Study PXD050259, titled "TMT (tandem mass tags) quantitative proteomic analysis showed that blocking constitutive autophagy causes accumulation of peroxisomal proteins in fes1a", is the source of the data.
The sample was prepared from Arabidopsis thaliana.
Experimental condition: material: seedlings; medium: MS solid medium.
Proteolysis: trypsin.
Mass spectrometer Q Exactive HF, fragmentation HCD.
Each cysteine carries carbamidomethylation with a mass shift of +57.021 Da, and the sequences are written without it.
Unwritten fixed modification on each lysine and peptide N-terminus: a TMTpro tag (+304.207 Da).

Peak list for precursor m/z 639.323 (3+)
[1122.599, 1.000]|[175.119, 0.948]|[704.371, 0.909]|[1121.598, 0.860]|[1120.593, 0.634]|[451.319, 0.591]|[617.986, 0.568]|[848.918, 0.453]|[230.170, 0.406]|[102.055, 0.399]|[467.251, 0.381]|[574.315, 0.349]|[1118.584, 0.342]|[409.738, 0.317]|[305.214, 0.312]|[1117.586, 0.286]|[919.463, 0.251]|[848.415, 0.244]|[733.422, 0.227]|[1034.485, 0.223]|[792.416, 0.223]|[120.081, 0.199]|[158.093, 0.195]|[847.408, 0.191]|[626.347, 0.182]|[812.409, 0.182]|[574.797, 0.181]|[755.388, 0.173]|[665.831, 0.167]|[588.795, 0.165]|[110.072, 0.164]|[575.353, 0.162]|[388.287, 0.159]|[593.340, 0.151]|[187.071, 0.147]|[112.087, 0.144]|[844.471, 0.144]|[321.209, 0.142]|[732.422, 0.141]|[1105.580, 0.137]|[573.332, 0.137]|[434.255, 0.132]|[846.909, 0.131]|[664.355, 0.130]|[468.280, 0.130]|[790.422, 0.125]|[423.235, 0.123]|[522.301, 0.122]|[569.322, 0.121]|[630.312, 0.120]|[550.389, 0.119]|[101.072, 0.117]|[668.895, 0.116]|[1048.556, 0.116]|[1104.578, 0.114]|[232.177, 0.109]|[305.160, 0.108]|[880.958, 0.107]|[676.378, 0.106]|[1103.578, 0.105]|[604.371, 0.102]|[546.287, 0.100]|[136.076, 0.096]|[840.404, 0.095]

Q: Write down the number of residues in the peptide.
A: Its length is 13 residues.

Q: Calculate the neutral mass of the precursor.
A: Evaluating 3 × (m/z − 1.00728) gives 1914.947 Da.

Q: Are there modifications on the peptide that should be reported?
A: Yes, specifically oxidation on M8.

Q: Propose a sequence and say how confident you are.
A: REIDDENM[Oxidation]AVTFR (98%)

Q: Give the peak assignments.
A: 102.055 imm. E, 112.087 imm. R-NH3, 120.081 imm. F, 158.093 y1-NH3, 175.119 y1, 305.160 y2-NH3, 305.214 whole tag, 409.738 b4++, 423.235 y3, 467.251 b5++, 522.301 y4, 573.332 b2-NH3, 588.795 b7++, 593.340 y5, 617.986 parent-CH4SO+++, 676.378 y6-CH4SO, 790.422 y7-CH4SO, 919.463 y8-CH4SO, 1034.485 y9-CH4SO